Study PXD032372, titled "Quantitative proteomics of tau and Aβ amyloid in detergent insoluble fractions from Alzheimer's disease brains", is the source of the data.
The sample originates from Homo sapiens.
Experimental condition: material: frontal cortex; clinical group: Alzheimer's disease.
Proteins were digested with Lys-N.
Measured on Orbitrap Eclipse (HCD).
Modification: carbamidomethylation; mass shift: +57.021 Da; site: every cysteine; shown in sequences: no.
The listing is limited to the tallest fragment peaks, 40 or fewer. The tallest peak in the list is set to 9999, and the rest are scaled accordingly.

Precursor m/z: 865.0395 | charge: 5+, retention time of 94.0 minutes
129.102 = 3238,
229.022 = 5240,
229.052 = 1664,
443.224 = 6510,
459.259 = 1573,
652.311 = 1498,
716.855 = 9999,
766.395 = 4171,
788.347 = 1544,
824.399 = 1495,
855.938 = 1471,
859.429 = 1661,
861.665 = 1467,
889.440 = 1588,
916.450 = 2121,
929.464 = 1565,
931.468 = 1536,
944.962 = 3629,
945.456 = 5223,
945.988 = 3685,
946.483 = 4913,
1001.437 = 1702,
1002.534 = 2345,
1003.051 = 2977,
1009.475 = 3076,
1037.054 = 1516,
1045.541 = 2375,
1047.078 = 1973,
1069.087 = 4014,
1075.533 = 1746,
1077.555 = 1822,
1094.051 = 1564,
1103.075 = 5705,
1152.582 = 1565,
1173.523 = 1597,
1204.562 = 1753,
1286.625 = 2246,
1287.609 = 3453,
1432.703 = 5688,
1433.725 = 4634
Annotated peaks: [(1432.703, "y12"), (716.855, "y12++"), (766.395, "y13++ +V"), (916.450, "y16++ +DNA"), (944.962, "y17++ +G"), (1009.475, "y18++ +E"), (1075.533, "b10"), (889.440, "b16++"), (945.988, "b17++ +L"), (1002.534, "b18++ +L"), (1103.075, "b20++ +SN"), (929.464, "b9-H2O"), (1037.054, "b19-H2O++"), (945.456, "y17++ isotope"), (946.483, "b17++ isotope")]
Candidate sequences:
* KESISVSSEQLAQFRSLLSNVEGDNAVPMQHNNRPTQPL (strong)
Precursor mass error: +1.3 ppm
Intensity explained: 48%
Backbone bonds with an ion: 10 of 38
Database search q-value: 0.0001
Protein: Carbonic anhydrase 1 (CA1, P00915)
Organism: Homo sapiens